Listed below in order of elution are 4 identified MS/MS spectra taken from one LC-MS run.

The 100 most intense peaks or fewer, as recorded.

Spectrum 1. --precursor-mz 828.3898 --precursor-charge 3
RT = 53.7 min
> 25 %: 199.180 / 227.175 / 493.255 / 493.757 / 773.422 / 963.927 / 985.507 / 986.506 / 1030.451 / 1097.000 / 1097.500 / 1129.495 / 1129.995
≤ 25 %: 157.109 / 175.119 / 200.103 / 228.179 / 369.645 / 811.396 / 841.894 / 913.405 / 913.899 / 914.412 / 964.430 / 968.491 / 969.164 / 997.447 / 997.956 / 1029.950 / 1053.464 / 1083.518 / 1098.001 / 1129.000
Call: ILAQMTGTEYM[Oxidation]QDPDEEALRR, very likely, 90%
Elemental formula: C103H167N29O38S2
Calculated monoisotopic mass: 2482.1468 Da
Peaks accounted for:
175.12  y1
773.42  y6
985.51  y8
493.26  y8^2+
913.41  y15^2+
963.93  y16^2+
1129.00  y19^2+
227.18  b2
157.11  y1-H2O
1097.00  y19-CH4SO^2+
199.18  a2
200.10  internal AQ
228.18  b2 M+1
493.76  y8^2+ M+1
913.90  y15^2+ M+1
964.43  y16^2+ M+1
986.51  y8 M+1
1097.50  y19-CH4SO^2+ M+1
1098.00  y19-CH4SO^2+ M+2
1129.50  y19^2+ M+1
1130.00  y19^2+ M+2

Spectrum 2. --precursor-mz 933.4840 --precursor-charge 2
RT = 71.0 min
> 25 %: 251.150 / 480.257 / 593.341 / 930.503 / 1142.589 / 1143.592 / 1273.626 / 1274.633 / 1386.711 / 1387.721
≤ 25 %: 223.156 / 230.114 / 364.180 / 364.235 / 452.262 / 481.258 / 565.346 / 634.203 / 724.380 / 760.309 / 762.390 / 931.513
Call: TQIHIMPDTPEIMLAR, very likely, 90%
Elemental formula: C81H136N22O24S2
Calculated monoisotopic mass: 1864.9539 Da
Peaks accounted for:
930.50  y8
1142.59  y10
1273.63  y11
1386.71  y12
762.39  y13^2+
230.11  b2
480.26  b4
593.34  b5
724.38  b6
452.26  a4
565.35  a5
223.16  internal IH-CO
251.15  internal IH
364.24  internal IHI
481.26  b4 M+1
931.51  y8 M+1
1143.59  y10 M+1
1274.63  y11 M+1
1387.72  y12 M+1

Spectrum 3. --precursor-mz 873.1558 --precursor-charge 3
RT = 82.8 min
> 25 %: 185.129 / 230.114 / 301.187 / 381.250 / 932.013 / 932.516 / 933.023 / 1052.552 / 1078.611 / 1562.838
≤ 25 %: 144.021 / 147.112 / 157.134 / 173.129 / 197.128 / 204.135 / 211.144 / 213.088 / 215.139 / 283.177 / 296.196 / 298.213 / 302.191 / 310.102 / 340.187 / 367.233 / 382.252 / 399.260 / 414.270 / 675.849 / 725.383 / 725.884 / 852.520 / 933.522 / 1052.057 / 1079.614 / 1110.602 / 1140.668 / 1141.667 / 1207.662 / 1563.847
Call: ALLTVQEPPSFVKEPEPLEVLPGK, very likely, 90%
Elemental formula: C122H197N27O36
Calculated monoisotopic mass: 2616.4415 Da
Peaks accounted for:
147.11  y1
204.14  y2
301.19  y3
414.27  y4
852.52  y8
1078.61  y10
1207.66  y11
185.13  b2
298.21  b3
399.26  b4
283.18  y3-H2O
1052.06  y19-NH3^2+
381.25  b4-H2O
157.13  a2
197.13  internal LT-H2O
211.14  internal PL
215.14  internal LT
340.19  internal EPL
367.23  internal VLPG
302.19  y3 M+1
382.25  b4-H2O M+1
1052.55  y19-NH3^2+ M+1
1079.61  y10 M+1

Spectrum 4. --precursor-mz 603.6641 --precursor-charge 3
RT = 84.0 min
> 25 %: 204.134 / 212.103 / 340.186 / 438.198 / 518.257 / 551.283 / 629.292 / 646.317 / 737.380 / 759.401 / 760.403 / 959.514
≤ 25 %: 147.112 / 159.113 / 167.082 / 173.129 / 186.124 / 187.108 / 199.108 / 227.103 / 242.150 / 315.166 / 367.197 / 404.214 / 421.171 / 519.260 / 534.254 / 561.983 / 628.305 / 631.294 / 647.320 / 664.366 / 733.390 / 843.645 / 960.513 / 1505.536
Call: VSPNPELLSLLQNAEGK, near certain, 99%
Elemental formula: C79H133N21O27
Calculated monoisotopic mass: 1807.9680 Da
Peaks accounted for:
147.11  y1
204.13  y2
404.21  y4
518.26  y5
646.32  y6
759.40  y7
959.51  y9
187.11  b2
737.38  b7
186.12  y2-H2O
315.17  y3-H2O
628.31  y6-H2O
629.29  y6-NH3
159.11  a2
199.11  internal PE-CO
212.10  internal PN
227.10  internal PE
242.15  internal LQ
340.19  internal PEL
438.20  internal PNPE
551.28  internal PNPEL
664.37  internal PNPELL
519.26  y5 M+1
647.32  y6 M+1
760.40  y7 M+1
960.51  y9 M+1

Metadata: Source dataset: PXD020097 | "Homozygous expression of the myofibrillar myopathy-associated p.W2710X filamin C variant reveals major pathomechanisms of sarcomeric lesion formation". Sampled organism(s): Mus musculus. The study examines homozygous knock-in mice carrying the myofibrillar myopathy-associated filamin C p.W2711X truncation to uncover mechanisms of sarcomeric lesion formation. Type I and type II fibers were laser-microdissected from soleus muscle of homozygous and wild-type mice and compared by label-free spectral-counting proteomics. Sample conditions: material: soleus muscle fiber sarcoplasm, laser-microdissected; extract: tryptic digest. enzyme=trypsin. Data were collected on Q Exactive.